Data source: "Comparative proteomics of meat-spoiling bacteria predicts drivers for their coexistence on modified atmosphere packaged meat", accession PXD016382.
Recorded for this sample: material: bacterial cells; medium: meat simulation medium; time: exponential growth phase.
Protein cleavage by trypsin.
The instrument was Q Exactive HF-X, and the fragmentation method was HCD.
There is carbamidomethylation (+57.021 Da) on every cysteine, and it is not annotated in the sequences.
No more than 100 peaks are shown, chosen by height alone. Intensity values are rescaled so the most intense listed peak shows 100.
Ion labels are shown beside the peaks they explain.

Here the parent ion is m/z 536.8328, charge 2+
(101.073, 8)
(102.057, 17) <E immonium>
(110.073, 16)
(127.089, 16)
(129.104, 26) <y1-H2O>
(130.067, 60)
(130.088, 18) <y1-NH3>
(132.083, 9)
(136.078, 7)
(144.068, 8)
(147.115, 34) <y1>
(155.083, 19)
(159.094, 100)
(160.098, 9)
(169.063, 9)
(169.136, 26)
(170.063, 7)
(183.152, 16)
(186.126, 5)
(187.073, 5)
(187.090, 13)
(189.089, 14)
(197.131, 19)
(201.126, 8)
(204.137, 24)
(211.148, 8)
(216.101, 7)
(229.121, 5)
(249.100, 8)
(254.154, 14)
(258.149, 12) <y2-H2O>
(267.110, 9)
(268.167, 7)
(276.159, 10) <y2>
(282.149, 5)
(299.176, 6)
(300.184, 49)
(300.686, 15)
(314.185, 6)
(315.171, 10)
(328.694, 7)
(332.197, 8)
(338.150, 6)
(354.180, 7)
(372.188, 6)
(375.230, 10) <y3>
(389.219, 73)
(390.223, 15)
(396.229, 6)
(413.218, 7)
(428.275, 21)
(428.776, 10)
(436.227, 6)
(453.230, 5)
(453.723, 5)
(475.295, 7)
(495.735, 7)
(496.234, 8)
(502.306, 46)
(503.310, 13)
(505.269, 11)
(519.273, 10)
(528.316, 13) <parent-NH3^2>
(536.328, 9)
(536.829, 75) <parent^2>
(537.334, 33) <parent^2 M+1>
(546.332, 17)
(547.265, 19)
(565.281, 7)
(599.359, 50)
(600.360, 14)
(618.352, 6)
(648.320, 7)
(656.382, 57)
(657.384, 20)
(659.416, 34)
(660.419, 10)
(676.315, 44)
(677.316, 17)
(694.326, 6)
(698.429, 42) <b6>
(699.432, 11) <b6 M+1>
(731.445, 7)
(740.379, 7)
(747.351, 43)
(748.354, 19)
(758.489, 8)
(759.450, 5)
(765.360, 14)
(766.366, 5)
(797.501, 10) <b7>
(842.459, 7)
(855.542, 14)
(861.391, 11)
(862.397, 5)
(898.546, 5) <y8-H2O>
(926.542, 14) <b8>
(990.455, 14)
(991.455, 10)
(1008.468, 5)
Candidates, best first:
  RLSIIDVEK	leaning, 80%
  something unlisted	doubtful, 20%
Precursor neutral mass: 1071.651 Da